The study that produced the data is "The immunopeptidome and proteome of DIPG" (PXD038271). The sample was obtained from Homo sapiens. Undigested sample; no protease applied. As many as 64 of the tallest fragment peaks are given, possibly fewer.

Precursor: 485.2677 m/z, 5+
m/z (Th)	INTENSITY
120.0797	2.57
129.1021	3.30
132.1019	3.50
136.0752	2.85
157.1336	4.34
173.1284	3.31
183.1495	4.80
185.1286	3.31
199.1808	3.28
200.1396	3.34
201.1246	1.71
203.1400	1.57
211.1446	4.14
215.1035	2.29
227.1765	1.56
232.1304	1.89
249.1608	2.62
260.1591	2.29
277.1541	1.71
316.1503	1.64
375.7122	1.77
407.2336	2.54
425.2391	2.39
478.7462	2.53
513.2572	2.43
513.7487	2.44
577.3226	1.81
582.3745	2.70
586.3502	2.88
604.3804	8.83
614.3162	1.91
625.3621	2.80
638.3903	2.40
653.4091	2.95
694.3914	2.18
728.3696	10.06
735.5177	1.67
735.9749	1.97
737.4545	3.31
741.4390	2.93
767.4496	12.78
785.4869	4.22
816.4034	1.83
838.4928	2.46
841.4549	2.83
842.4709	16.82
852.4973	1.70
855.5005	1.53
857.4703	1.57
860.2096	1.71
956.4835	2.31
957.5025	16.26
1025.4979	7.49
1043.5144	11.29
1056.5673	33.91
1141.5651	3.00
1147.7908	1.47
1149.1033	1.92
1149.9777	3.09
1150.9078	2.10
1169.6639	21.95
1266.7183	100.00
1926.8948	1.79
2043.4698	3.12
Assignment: NLRETNLDSLPLVDTHSKRTL
Confidence: very strong
Modified residues: none
Molecular formula: C103H176N32O35
Intensity explained: 67%
Backbone bonds with an ion: 11 of 20
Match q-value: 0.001
Neutral mass: 2421.302 Da
What each peak is: 132.1019 -> y1; 173.1284 -> internal SL-CO; 183.1495 -> internal LP-CO; 200.1396 -> a2; 201.1246 -> internal SL; 211.1446 -> internal LP; 215.1035 -> internal VD; 316.1503 -> internal LDS; 425.2391 -> internal PLVD; 478.7462 -> b8 2+; 513.2572 -> b9-H2O 2+; 513.7487 -> b9-NH3 2+; 604.3804 -> y5; 728.3696 -> b6; 741.4390 -> y6; 841.4549 -> b7; 956.4835 -> b8; 957.5025 -> y8; 1025.4979 -> b9-H2O; 1043.5144 -> b9; 1056.5673 -> y9; 1169.6639 -> y10; 1266.7183 -> y11